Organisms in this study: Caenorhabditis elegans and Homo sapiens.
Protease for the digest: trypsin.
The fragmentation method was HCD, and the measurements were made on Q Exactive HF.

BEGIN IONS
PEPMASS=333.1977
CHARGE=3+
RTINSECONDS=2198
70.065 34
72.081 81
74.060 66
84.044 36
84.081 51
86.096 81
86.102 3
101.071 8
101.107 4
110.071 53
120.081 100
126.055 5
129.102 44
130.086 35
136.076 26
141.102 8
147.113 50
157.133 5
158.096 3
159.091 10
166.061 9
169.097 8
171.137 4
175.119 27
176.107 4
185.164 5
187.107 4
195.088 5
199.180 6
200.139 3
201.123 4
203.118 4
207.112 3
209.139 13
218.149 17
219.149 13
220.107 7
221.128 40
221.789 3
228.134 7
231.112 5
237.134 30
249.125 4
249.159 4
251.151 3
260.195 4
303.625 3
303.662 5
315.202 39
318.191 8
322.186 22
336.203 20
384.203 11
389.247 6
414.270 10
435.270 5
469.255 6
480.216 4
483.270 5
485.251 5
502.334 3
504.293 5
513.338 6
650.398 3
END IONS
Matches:
1. TFVHVVPAK 99%
PTMs: none
Elemental formula: C48H76N12O11
Theoretical neutral mass: 996.5757 Da
Error: -4.4 ppm
Bond coverage: 7 of 8
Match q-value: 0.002
From protein: Large ribosomal subunit protein bL27m (MRPL27, Q9P0M9)
Position in protein: 129-137
Precursor neutral mass: 996.571 Da
Fragment assignments:
- y1, 147.113
- y1(2+), 74.060
- y2, 218.149
- y3, 315.202
- y4, 414.270
- y5, 513.338
- y6, 650.398
- b2, 249.125
- b4, 485.251
- y1-H2O, 129.102
- y1-NH3, 130.086
- y2-H2O, 200.139
- y2-NH3, 201.123
- b2-H2O, 231.112
- a2, 221.128
- PA-CO internal, 141.102
- PA internal, 169.097
- VH-CO internal, 209.139
- VH internal, 237.134
- VHV internal, 336.203
- FVH internal, 384.203
- VHVV internal, 435.270
- FVHV internal, 483.270
- imm(P), 70.065
- imm(V), 72.081
- imm(K-NH3), 84.081
- imm(K), 101.107
- imm(H), 110.071
- imm(F), 120.081